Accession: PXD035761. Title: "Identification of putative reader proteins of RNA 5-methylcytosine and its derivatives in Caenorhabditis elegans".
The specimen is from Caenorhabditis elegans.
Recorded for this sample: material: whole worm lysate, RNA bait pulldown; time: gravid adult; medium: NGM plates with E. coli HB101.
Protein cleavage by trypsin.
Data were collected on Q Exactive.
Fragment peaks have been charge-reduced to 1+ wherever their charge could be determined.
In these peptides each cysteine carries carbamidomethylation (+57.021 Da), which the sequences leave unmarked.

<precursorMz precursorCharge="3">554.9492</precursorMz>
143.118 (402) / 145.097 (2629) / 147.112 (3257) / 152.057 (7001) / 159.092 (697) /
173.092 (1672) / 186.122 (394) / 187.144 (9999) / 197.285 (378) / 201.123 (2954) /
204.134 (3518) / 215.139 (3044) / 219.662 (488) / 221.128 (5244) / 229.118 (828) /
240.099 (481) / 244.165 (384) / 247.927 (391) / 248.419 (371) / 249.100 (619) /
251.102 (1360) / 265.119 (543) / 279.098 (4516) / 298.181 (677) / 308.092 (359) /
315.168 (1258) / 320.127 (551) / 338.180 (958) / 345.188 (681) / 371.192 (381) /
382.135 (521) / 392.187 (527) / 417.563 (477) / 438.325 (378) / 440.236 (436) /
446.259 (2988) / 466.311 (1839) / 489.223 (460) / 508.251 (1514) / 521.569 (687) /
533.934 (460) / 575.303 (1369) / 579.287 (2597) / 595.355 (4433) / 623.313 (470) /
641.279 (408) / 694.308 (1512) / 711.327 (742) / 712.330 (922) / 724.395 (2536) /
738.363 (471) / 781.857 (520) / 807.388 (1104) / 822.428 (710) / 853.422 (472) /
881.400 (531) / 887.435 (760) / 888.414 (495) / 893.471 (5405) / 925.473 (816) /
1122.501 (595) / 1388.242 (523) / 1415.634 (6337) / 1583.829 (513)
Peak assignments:
147.11  y1
204.13  y2
446.26  y4
575.30  y5
738.36  y6
466.31  b4
595.36  b5
298.18  b5++
724.40  b6
925.47  b8
186.12  y2-H2O
315.17  y3-H2O
Best candidate: [Delta:H(2)C(2)]-VRALEESNYELEGK
Confidence: likely
Observed mass: 1661.826 Da